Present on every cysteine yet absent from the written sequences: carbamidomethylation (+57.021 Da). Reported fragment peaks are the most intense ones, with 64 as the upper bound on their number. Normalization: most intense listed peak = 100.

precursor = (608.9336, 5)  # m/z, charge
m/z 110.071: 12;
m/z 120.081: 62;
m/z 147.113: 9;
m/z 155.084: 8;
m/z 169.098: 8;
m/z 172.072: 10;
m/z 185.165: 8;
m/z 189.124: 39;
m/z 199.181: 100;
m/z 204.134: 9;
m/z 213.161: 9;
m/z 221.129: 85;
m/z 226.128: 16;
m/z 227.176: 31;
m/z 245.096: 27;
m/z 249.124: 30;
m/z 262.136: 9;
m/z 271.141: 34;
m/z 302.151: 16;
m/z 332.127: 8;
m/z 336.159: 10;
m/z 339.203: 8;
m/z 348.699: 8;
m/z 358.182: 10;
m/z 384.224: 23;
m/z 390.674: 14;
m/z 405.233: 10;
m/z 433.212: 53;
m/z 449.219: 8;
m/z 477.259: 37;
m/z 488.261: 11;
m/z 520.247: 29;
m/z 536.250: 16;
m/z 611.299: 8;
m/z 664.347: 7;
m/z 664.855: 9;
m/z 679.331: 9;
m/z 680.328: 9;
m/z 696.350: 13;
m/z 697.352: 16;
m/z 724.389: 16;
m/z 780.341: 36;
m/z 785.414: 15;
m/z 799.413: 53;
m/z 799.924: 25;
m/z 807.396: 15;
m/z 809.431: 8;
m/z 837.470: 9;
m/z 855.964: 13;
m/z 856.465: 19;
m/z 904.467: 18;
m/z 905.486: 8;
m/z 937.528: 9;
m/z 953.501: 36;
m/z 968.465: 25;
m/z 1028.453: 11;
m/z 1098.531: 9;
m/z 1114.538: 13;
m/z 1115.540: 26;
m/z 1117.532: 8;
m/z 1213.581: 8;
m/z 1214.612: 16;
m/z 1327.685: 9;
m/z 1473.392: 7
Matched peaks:
- 147.113: y(1)
- 262.136: y(2)
- 785.414: y(7)
- 856.465: y(8)
- 953.501: y(9)
- 477.259: y(9)²⁺
- 227.176: b(2)
- 611.299: b(5)
- 724.389: b(6)
- 837.470: b(7)
- 199.181: a(2)
- 110.071: imm(H)
- 120.081: imm(F)
Shortlist: {"LLSHCLLVTLAAHLPAEFTPAVH[Oxidation]ASLDK": "very low, 35%"}

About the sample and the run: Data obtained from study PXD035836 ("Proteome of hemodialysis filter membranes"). Taxon: Homo sapiens. Sample details: material: hemodialysis membrane eluate; clinical group: end stage renal disease; treatment: hemodialysis; extract: chaotropic buffer elution; time: day 5; method: Orbitrap Exploris 480 with FAIMS. Proteolytic enzyme: trypsin. The data were collected using HCD fragmentation.